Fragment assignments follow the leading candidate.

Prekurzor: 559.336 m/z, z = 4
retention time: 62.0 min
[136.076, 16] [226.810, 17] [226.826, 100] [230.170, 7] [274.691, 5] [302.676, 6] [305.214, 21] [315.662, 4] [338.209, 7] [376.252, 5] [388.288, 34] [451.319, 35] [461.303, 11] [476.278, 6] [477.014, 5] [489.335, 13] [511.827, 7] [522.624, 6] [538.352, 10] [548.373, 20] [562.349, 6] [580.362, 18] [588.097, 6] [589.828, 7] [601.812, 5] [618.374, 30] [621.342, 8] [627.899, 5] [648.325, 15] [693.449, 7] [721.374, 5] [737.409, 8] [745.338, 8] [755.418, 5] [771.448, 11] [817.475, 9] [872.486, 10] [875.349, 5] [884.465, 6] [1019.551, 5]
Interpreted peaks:
451.319,y1 +K(+304.21)
580.362,y2 +E
693.449,y3 +I
627.899,y5(2+) +K(+304.21)E
376.252,b1 +(+304.21)-A
489.335,b2 +L
618.374,b3 +E
817.475,b5 +AQ
771.448,b8(2+) +YK(+304.21)E
562.349,y2-18
136.076,immonium Y
305.214,whole tag
Call: (+304.21)-ALEAQYK(+304.21)EIEK(+304.21) (0.99)
Chemical formula: C83[13C]21H171N17[15N]6O29; Calculated monoisotopic mass: 2233.3140 Da; Explained intensity: 34%; Cleavages seen: 8 of 10; Organism: Bdellovibrio bacteriovorus; Stretches of unproven order: A4-Q5, K7-E8

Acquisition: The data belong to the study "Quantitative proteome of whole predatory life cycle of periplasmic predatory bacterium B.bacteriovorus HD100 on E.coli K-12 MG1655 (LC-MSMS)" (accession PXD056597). The analysed material came from Bdellovibrio bacteriovorus HD100. The sample: strain: HD100 and K-12 MG1655; material: cell pellet; genotype: wild type; medium: Ca/HEPES buffer. Proteins were subjected to digestion with trypsin. Instrument: Orbitrap Fusion Lumos.